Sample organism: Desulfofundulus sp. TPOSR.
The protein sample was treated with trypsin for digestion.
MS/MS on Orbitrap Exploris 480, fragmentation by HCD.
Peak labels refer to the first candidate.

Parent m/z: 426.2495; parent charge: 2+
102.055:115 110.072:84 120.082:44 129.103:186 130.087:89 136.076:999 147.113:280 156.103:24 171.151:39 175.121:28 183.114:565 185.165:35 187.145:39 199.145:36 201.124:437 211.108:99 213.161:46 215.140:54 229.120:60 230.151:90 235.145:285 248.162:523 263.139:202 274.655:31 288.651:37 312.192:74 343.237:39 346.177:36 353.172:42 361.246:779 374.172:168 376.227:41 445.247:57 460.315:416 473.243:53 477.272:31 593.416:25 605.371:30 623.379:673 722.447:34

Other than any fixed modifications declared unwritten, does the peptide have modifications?
No, none to report.

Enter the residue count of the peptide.
7 residues long.

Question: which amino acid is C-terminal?
Residue: lysine (K).

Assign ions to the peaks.
102.055 is a1, 129.103 is y1-H2O, 130.087 is y1-NH3, 136.076 is Y immonium, 147.113 is y1, 185.165 is internal VL-CO, 187.145 is internal LT-CO, 201.124 is a2, 211.108 is b2-H2O, 213.161 is internal VL, 215.140 is internal LT, 229.120 is b2, 230.151 is y2-H2O, 235.145 is internal VY-CO, 248.162 is y2, 263.139 is internal VY, 312.192 is y5++, 343.237 is y3-H2O, 361.246 is y3, 374.172 is b3-H2O, 376.227 is internal YVL, 460.315 is y4, 473.243 is b4-H2O, 477.272 is internal YVLT, 605.371 is y5-H2O, 623.379 is y5, 722.447 is y6

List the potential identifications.
EVYVLTK
Certainty: 0.99

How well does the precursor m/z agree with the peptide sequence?
The error is +5.2 ppm relative to the theoretical m/z of 426.2473.